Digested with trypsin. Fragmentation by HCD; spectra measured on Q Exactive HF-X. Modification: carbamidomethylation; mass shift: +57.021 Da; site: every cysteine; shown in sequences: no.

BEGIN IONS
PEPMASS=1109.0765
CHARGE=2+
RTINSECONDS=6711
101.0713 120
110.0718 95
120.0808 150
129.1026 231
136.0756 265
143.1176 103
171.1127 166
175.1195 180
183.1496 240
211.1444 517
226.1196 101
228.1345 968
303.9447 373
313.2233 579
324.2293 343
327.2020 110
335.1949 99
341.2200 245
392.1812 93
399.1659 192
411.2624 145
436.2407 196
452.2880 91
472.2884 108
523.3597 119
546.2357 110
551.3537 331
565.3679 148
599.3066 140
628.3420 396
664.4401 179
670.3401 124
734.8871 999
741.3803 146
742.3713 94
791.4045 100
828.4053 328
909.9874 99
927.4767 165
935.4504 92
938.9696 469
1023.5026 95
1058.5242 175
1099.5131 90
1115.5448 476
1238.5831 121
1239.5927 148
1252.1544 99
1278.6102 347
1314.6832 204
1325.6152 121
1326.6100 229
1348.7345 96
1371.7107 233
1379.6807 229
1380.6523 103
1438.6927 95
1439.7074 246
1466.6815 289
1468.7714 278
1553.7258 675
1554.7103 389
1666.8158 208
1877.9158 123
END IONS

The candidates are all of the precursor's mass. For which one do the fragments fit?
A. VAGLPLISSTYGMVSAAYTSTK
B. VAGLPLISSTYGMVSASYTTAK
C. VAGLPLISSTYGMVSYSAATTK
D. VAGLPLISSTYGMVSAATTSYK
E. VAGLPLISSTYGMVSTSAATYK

Candidate A. The number of matched b and y ions is 19 for A, 16 for B, 15 for C, 17 for D and 15 for E.

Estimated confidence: 99%
Ion assignments: 335.1949 y3; 436.2407 y4; 599.3066 y5; 670.3401 y6; 741.3803 y7; 828.4053 y8; 927.4767 y9; 1058.5242 y10; 1115.5448 y11; 1278.6102 y12; 1466.6815 y14; 1553.7258 y15; 1666.8158 y16; 938.9696 y18^2; 171.1127 b2; 228.1345 b3; 341.2200 b4; 551.3537 b6; 664.4401 b7; 129.1026 y1-H2O; 1371.7107 b14-H2O; 143.1176 a2; 313.2233 a4; 523.3597 a6; 183.1496 int LP-CO; 211.1444 int LP; 324.2293 int LPL; 411.2624 int PLIS; 136.0756 immonium Y